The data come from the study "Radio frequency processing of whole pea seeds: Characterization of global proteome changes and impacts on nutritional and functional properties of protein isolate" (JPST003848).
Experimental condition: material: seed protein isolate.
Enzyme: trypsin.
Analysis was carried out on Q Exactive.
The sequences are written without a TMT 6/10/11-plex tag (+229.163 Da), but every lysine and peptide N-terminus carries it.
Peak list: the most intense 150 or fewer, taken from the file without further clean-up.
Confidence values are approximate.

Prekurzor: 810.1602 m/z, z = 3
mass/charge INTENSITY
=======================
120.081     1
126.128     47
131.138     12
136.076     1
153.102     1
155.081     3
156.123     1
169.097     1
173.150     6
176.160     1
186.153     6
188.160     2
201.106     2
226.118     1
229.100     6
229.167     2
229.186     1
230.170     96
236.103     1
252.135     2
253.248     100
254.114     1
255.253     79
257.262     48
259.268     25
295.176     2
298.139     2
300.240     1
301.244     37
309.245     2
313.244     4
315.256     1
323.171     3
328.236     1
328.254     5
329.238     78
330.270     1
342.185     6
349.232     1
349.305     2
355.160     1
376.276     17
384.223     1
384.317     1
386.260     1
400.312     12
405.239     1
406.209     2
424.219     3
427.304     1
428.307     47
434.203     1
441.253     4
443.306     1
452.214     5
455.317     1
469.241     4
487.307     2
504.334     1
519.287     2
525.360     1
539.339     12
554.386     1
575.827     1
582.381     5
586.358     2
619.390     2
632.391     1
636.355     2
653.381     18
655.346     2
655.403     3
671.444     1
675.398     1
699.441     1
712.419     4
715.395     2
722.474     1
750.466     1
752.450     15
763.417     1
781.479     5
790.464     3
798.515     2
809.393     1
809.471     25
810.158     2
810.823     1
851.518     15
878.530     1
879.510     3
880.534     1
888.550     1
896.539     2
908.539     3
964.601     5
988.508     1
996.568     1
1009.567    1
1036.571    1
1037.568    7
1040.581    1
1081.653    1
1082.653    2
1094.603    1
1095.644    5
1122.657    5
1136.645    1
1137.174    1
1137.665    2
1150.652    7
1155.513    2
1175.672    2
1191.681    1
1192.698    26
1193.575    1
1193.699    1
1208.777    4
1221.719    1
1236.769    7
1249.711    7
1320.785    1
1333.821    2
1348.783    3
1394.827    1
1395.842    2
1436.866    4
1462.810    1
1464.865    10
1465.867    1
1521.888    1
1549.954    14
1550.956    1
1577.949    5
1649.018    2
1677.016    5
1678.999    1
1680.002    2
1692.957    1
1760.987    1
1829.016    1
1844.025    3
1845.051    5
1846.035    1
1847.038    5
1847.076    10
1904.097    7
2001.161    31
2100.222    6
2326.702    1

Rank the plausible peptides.
VVPGPAEKPMIVVNYK
ID confidence: 99%
Could also be: none found

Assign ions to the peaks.
126.128 tag reporter, 131.138 tag reporter, 136.076 Y immonium, 155.081 internal PG, 169.097 internal PA, 201.106 internal PM-CO, 226.118 internal GPA, 229.100 internal PM, 230.170 whole tag, 252.135 internal PGP, 298.139 internal PAE, 301.244 a1, 323.171 internal PGPA, 329.238 b1, 342.185 internal PMI, 355.160 internal GPAE, 376.276 y1, 400.312 a2, 428.307 b2, 441.253 internal PMIV, 452.214 internal PGPAE, 455.317 internal KP, 487.307 internal EK, 525.360 b3, 539.339 y2, 554.386 a4, 582.381 b4, 586.358 internal KPM, 636.355 y3-NH3, 653.381 y3, 699.441 internal KPMI, 722.474 a6, 750.466 b6, 752.450 y4, 809.471 internal PGPAEK, 810.158 parent+++, 851.518 y5, 879.510 b7, 888.550 b13++, 964.601 y6, 1095.644 y7, 1175.672 y8-NH3, 1192.698 y8, 1193.699 y8 13C, 1208.777 a8, 1236.769 b8, 1333.821 b9, 1436.866 a10, 1464.865 b10, 1465.867 b10 13C, 1549.954 y9, 1550.956 y9 13C, 1577.949 b11, 1649.018 a12, 1677.016 b12, 1678.999 y10, 1847.076 y12, 1904.097 y13, 2001.161 y14, 2100.222 y15

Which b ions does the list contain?
b1, b2, b3, b4, b6, b7, b8, b9, b10, b11, b12 and b13.

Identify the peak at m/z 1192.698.
Identity of m/z 1192.698: y8 - the last 8 residues (PMIVVNYK), charge 1+.

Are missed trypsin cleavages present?
It has none.